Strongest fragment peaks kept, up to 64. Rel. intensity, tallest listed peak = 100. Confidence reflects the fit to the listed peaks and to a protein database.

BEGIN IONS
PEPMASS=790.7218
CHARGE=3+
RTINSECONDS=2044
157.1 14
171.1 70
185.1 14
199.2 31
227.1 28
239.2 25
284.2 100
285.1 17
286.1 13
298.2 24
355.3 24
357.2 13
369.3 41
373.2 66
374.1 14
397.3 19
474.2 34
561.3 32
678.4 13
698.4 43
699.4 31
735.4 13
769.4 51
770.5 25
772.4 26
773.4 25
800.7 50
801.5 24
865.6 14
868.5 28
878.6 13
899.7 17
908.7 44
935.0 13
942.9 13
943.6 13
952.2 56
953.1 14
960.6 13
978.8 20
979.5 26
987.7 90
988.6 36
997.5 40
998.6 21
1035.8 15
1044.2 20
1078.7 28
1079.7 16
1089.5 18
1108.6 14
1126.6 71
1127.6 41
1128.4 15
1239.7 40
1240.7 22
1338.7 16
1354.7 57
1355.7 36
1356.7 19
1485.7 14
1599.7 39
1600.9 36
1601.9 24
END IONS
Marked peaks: [(373.2, "y3 +PEK"), (474.2, "y4 +T"), (561.3, "y5 +S"), (698.4, "y6 +H"), (769.4, "y7 +A"), (868.5, "y8 +V"), (997.5, "y9 +E"), (1126.6, "y10 +E"), (1239.7, "y11 +I"), (1354.7, "y12 +D"), (1485.7, "y13 +M"), (1599.7, "y15 +GG"), (800.7, "y15 2+"), (908.7, "y17 2+ +SE"), (952.2, "y18 2+ +S"), (987.7, "y19 2+ +A"), (1044.2, "y20 2+ +I"), (171.1, "b2 +VA"), (284.2, "b3 +L"), (397.3, "b4 +I"), (199.2, "b4 2+"), (355.3, "y3-H2O"), (979.5, "y9-H2O"), (1108.6, "y10-H2O"), (369.3, "a4"), (374.1, "y3 13C"), (770.5, "y7 13C"), (1127.6, "y10 13C"), (1240.7, "y11 13C"), (1355.7, "y12 13C"), (1600.9, "y15 13C")]
Leading candidate: VALIASSEGGMDIEEVAHSTPEK - confident
Modified residues: none | Elemental formula: C100H164N26O38S | Theoretical neutral mass: 2369.1421 Da | Cleavages seen: 17 of 22 | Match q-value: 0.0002 | Stretches of unproven order: V1-A2, S7-E8, P21-K23

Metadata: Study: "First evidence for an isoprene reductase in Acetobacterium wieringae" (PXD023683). Conditions of this sample: organism: enrichment culture (Acetobacterium wieringae and Comamonas sp.); material: cells; medium: H2/bicarbonate minimal medium; treatment: no isoprene; time: 10 days. Proteins were digested with trypsin. MS2 spectra: HCD, acquired on Orbitrap Fusion Lumos. MS2 resolution: low (0.5 m/z tolerance).